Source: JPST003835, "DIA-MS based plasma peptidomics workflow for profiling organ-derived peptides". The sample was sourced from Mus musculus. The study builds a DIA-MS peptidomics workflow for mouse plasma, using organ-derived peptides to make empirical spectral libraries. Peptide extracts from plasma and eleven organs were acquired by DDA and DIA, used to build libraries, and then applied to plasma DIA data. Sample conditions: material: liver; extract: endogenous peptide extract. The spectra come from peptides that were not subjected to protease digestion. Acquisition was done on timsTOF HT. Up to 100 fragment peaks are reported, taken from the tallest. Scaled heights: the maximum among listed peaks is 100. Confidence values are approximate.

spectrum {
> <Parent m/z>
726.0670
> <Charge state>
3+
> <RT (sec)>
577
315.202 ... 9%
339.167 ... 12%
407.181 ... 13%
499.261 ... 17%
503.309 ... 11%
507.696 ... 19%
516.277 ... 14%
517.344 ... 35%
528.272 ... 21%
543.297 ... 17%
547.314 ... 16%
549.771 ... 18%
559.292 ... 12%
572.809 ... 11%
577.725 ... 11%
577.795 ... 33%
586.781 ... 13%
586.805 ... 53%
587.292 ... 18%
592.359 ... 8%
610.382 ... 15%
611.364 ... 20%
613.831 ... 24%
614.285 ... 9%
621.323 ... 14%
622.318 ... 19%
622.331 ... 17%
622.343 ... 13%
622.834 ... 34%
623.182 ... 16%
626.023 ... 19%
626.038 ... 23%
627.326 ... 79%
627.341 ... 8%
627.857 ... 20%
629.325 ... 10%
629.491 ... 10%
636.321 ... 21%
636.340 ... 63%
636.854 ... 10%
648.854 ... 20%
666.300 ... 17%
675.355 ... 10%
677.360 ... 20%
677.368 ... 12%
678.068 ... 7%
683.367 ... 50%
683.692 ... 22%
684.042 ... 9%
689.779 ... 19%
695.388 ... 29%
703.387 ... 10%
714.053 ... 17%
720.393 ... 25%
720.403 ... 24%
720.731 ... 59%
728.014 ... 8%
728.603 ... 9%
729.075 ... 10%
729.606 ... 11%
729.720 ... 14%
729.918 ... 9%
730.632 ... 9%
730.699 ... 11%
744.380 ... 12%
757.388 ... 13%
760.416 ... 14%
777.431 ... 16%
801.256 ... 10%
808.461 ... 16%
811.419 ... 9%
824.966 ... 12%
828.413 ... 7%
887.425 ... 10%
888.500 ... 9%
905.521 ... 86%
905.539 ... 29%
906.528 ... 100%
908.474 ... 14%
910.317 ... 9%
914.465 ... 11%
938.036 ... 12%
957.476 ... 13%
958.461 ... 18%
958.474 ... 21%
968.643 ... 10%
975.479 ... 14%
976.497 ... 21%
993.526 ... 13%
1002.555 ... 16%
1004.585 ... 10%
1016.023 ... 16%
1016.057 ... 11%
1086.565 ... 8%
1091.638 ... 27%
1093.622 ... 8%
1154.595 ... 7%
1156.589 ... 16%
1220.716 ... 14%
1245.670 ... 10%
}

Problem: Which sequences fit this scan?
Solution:
* ATEARPTTEKSVPYQRTLK [secure, 99%]

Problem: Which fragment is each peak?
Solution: int(KSV) (315.202), y4 (517.344), b11-H2O 2+ (577.795), b11 2+ (586.805), b12-H2O 2+ (627.326), b12 2+ (636.340), precursor-NH3 3+ (720.393), precursor-NH3 3+ 13C (720.731), b14-H2O 2+ (757.388), y6 (808.461), b8 (828.413), y7-NH3 (888.500), y7 (905.521), b16 2+ (908.474), y16 2+ (938.036), b9 (957.476), y17-H2O 2+ (993.526), y17 2+ (1002.555), y8 (1004.585), y9 (1091.638), b11-H2O (1154.595)

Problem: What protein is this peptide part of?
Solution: Sarcosine dehydrogenase, mitochondrial (Sardh, Q99LB7), residues 29 to 47.